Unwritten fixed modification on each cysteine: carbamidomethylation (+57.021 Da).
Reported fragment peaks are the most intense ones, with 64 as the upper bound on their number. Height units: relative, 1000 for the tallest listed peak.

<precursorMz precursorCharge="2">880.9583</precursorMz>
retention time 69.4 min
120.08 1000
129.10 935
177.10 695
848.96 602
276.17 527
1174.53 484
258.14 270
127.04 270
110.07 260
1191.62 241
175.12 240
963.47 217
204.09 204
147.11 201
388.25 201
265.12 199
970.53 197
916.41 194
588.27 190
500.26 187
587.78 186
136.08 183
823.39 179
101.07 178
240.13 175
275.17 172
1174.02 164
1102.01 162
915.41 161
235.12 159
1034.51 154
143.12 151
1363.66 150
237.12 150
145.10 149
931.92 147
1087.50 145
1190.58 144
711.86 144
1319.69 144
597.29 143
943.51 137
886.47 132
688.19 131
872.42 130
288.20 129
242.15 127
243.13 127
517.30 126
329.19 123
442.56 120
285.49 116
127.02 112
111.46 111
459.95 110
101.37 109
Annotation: {"y1 +K": 147.11, "y2 +Q": 275.17, "y3 +L": 388.25, "y4 +E": 517.30, "y8": 963.47, "y9 +A": 1034.51, "b2 +KE": 258.14, "y1-H2O": 129.10, "b2-H2O": 240.13, "b5-NH3": 597.29, "prec-CH4SO 2+": 848.96, "Imm-Q": 101.07}
Best hit: KELENLAAM(+15.99)DLELQK 90%
Formula: C75H129N19O27S
Monoisotopic mass: 1759.9026 Da
Error: -0.3 ppm
Bond coverage: 7 of 14
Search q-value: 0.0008
Protein: Secretogranin-1 (CHGB, P05060)
Protein's organism: Homo sapiens
Order taken from the database: K1-E2, L3-L6, A8-L11

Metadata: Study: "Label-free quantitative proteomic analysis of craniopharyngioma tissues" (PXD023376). The sample was taken from Homo sapiens. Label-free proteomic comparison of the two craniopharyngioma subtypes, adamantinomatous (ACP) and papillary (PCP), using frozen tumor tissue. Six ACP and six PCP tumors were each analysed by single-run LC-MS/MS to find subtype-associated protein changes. Sample conditions: material: tumor tissue; clinical group: adamantinomatous craniopharyngioma. The sample was digested using trypsin. Peptides were fragmented with HCD and the spectra were recorded on Q Exactive Plus.